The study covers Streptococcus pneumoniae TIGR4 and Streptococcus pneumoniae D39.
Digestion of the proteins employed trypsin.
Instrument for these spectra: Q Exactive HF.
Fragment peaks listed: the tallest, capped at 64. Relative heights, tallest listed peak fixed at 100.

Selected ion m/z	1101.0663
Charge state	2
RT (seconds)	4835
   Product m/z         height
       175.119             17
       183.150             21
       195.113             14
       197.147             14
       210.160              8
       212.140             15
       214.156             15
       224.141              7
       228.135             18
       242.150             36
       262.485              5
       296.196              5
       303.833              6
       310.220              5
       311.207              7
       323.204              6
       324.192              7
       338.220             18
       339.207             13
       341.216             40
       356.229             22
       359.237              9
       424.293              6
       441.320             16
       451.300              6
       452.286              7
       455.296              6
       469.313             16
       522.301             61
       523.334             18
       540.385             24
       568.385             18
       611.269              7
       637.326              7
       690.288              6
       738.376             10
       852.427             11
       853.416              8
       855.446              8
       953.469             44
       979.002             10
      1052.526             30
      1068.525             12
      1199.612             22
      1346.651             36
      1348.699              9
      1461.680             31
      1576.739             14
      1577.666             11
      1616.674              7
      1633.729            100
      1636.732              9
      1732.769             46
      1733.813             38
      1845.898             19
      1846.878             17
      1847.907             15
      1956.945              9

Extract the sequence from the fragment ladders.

Precursor m/z 1101.0663 at 2+ works out to 2200.118 Da neutral mass.

Start at 19.018 (water plus a proton) and follow the y series from the C-terminus:
y1 175.119: +156.101 = R
y3 359.237: +184.118 = a mass that would fit A + L/I
y4 522.301: +163.064 = Y
y5 637.326: +115.025 = D
y6 738.376: +101.050 = T
y7 852.427: +114.051 = N
y8 953.469: +101.042 = T
y9 1052.526: +99.057 = V
y10 1199.612: +147.086 = F
y ion 1576.739: +377.127 = residues left unassigned
y ion 1845.898: +269.159 = residues left unassigned
From: last y ion; to: whole peptide (MH+); difference: 355.23 = residues left unassigned

From a start of one proton (1.007), the b ions read from the N-terminal end:
b ion 356.229: +355.222 = residues left unassigned
b ion 469.313: +113.084 = L/I
b ion 568.385: +99.072 = V
b ion 855.446: +287.061 = residues left unassigned

Across the two ladders, b 568.385 to the complement of y 1576.739: 57.01 = G
Across the two ladders, b 855.446 to the complement of y 1576.739: 230.05 = maybe D + D
Across the two ladders, b 855.446 to the complement of y 1199.612: 147.07 = F

The steps fix (355.222 Da)LVG(230.05 Da)FFVTNTDY(184.118 Da)R, where a mass stands for residues that they leave open. Each L may be isoleucine.

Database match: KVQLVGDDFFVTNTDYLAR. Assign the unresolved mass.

KVQ accounts for the 355.222 gap (calc. 355.222).
DD accounts for the 230.05 gap (calc. 230.054).
LA accounts for the 184.118 gap (calc. 184.121).
Total: 2200.116 Da calculated, 2200.118 Da from the precursor.

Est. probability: 99%
Annotation: 175.119 (y1); 210.160 (b2-H2O); 214.156 (int(QL-CO)); 228.135 (int(VQ)); 242.150 (int(QL)); 338.220 (b3-H2O); 339.207 (b3-NH3); 341.216 (int(VQL)); 356.229 (b3); 359.237 (y3); 441.320 (a4); 451.300 (b4-H2O); 452.286 (b4-NH3); 469.313 (b4); 522.301 (y4); 540.385 (a5); 568.385 (b5); 637.326 (y5); 738.376 (y6); 852.427 (y7); 855.446 (b8); 953.469 (y8); 1052.526 (y9); 1199.612 (y10); 1346.651 (y11); 1461.680 (y12); 1576.739 (y13); 1633.729 (y14); 1845.898 (y16); 1956.945 (y17-NH3)